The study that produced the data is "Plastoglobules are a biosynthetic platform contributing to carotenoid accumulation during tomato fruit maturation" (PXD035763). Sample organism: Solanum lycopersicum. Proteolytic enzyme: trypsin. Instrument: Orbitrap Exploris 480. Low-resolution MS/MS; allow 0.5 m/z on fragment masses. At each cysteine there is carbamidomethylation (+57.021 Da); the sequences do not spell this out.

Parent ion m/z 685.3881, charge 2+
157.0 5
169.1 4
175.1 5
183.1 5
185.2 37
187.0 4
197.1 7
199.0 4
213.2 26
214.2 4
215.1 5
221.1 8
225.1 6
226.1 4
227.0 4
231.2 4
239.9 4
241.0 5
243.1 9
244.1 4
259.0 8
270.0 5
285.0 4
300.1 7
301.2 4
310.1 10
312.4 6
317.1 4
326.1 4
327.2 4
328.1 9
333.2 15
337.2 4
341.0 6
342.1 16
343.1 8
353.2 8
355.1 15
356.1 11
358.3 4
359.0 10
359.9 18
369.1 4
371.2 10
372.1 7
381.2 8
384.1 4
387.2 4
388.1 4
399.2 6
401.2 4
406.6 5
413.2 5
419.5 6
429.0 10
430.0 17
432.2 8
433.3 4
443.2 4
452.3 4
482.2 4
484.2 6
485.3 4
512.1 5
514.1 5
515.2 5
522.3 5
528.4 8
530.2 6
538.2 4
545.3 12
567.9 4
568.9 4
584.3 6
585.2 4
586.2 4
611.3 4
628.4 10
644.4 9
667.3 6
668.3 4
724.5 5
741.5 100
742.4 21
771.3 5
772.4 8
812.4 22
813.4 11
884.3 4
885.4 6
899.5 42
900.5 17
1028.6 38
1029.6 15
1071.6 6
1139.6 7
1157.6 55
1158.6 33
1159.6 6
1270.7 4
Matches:
- VLEESAPVLVSAR [firm]
Monoisotopic mass: 1368.7613 Da
Bond coverage: 11 of 12
From protein: UBX domain-containing protein (LOC101268209, A0A3Q7HV82)
Neutral mass: 1368.762 Da
Residues whose order the peaks leave open: S11-A12
Fragment assignments:
ion	m/z
y1	175.1
a2	185.2
b2	213.2
y3	333.2
b3	342.1
y7(2+)	371.2
y4	432.2
a4	443.2
a5	530.2
y5	545.3
b6-H2O	611.3
y6	644.4
y7-NH3	724.5
y7	741.5
y7 iso1	742.4
y8	812.4
y8 iso1	813.4
y9	899.5
y9 iso1	900.5
y10	1028.6
y10 iso1	1029.6
y11-H2O	1139.6
y11	1157.6
y11 iso1	1158.6
y12	1270.7